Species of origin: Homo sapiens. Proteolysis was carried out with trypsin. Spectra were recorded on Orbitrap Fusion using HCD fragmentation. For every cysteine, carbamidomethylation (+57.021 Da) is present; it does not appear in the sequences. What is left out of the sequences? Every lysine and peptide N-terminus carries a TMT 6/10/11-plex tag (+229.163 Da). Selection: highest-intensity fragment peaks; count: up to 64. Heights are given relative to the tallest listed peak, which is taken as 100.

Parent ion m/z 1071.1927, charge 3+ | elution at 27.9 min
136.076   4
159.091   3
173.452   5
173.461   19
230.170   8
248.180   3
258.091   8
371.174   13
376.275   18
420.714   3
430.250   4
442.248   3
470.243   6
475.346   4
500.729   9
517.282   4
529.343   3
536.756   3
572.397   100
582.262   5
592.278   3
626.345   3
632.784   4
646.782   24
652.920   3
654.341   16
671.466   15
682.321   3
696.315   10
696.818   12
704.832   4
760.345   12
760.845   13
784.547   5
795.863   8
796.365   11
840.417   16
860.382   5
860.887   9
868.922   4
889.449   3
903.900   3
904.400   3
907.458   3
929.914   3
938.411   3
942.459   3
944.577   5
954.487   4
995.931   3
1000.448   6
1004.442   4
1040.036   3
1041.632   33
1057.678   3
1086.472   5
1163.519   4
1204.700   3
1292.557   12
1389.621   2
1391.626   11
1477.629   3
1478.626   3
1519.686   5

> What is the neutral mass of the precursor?
That works out to 3210.556 Da: (m/z − 1.00728) × 3.

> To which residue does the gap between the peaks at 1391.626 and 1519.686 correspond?
That is a gap of 128.060, so it matches glutamine (Q) (residue mass 128.059).

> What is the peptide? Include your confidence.
1. AESHWCYEVQAESSNYPCLVPVK - 0.99

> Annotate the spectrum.
376.28: y1, 475.35: y2, 572.40: y3, 671.47: y4, 784.55: y5, 944.58: y6, 1041.63: y7, 1204.70: y8, 430.25: b2, 517.28: b3, 654.34: b4, 840.42: b5, 420.71: b5 2+, 1000.45: b6, 500.73: b6 2+, 1163.52: b7, 582.26: b7 2+, 1292.56: b8, 646.78: b8 2+, 1391.63: b9, 696.32: b9 2+, 1519.69: b10, 760.35: b10 2+, 795.86: b11 2+, 860.38: b12 2+, 903.90: b13 2+, 1004.44: b15 2+, 938.41: b14-H2O 2+, 995.93: b15-NH3 2+, 626.35: a4, 258.09: int. PC, 371.17: int. PCL, 470.24: int. PCLV, 136.08: immonium Y, 159.09: immonium W, 230.17: intact tag, 696.82: b9 2+ iso1, 760.85: b10 2+ iso1, 796.37: b11 2+ iso1, 860.89: b12 2+ iso1, 904.40: b13 2+ iso1